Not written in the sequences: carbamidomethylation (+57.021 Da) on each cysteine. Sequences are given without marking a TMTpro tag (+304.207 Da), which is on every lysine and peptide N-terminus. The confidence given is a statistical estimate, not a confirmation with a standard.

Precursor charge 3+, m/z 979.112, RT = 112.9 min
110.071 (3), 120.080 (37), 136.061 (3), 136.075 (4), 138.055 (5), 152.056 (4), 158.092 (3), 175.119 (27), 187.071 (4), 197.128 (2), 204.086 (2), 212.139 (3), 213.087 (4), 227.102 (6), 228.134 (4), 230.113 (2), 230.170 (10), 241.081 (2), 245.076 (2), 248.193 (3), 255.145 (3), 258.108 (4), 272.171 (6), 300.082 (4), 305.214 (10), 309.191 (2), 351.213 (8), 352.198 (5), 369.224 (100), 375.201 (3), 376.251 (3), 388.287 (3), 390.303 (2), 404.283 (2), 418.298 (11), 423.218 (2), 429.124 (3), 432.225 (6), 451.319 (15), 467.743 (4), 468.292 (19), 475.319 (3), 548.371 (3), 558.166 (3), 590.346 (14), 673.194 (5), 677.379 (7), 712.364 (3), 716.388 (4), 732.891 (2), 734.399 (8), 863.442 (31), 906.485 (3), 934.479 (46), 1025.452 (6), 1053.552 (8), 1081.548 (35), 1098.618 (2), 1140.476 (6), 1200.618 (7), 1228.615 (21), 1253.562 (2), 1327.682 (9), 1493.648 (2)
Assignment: LGDSGEAFFVQELDS(+79.97)DEEDVPPR (0.99)
Molecular formula: C118[13C]7H189N28[15N]2O49P; Theoretical neutral mass: 2934.3133 Da; Backbone bonds with an ion: 15 of 22; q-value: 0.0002; Source protein: Phosphatidate phosphatase LPIN3 (Lpin3, Q99PI4); Precursor neutral mass: 2934.314 Da
Peak assignments:
immonium F	120.080
y1-17	158.092
y1	175.119
GE internal	187.071
VP internal	197.128
VQ internal	228.134
QE-28 internal	230.113
DE internal	245.076
y2-17	255.145
QE internal	258.108
y2	272.171
tag ion	305.214
y3-18	351.213
y3-17	352.198
y3	369.224
FVQ internal	375.201
a1	390.303
b1	418.298
y4	468.292
b2	475.319
b3	590.346
b4	677.379
y6	712.364
b5-18	716.388
b5	734.399
b6	863.442
a7	906.485
b7	934.479
y9-98	1025.452
a8	1053.552
b8	1081.548
y10-98	1140.476
a9	1200.618
b9	1228.615
y11-98	1253.562
b10	1327.682

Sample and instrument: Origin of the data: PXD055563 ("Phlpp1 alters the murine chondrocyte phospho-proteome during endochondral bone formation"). Species of origin: Mus musculus. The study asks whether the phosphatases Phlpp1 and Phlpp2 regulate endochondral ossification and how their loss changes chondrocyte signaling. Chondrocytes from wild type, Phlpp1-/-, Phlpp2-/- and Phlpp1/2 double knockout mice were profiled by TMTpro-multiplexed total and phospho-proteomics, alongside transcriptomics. Proteolysis: trypsin. Which instrument? Orbitrap Fusion Lumos.